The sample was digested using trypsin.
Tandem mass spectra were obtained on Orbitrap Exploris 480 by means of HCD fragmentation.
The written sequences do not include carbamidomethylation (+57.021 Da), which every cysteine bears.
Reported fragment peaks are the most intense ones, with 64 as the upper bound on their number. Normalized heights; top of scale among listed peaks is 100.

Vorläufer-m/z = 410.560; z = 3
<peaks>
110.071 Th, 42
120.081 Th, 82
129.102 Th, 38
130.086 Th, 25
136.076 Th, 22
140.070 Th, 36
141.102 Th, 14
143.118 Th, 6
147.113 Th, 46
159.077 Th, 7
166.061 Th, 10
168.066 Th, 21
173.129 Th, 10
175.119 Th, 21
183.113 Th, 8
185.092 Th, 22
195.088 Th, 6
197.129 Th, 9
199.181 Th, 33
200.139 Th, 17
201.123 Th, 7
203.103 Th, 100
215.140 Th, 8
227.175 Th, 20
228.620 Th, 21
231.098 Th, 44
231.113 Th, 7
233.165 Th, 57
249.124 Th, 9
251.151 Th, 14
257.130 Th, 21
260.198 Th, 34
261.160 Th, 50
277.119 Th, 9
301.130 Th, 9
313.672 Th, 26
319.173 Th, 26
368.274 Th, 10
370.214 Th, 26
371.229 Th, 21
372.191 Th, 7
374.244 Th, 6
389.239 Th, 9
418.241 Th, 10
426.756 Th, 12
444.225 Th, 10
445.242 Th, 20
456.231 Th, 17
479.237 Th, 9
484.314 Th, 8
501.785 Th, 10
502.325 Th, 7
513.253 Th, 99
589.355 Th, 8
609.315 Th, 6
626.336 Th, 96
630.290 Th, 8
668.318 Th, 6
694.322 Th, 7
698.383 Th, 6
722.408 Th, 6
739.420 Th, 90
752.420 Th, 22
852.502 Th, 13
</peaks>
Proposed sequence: TEFLLLGHGSR
Certainty: confident, 99%
Calculated monoisotopic mass: 1228.6564 Da
Share of listed intensity explained: 63%
Backbone bonds with an ion: 8 of 10
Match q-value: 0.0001
Precursor neutral mass: 1228.658 Da
Order not shown by the fragments: T1-E2, G9-S10
Peak annotations: 110.07 -> H immonium; 120.08 -> F immonium; 175.12 -> y1+; 195.09 -> internal GH; 199.18 -> internal LL-CO; 203.10 -> a2+; 227.18 -> internal LL; 228.62 -> y4++; 231.10 -> b2+; 233.17 -> internal FL-CO; 249.12 -> internal EF-CO; 257.13 -> y5++; 261.16 -> internal FL; 277.12 -> internal EF; 313.67 -> y6++; 319.17 -> y3+; 370.21 -> y7++; 374.24 -> internal FLL; 418.24 -> y8-NH3++; 426.76 -> y8++; 456.23 -> y4+; 513.25 -> y5+; 609.32 -> y6-NH3+; 626.34 -> y6+; 739.42 -> y7+; 852.50 -> y8+
Looks chimeric with: NLIHYSIELK, charge 3, m/z 410.57; its peaks: 147.11 -> y1+; 260.20 -> y2+; 389.24 -> y3+; 502.33 -> y4+; 589.36 -> y5+; 752.42 -> y6+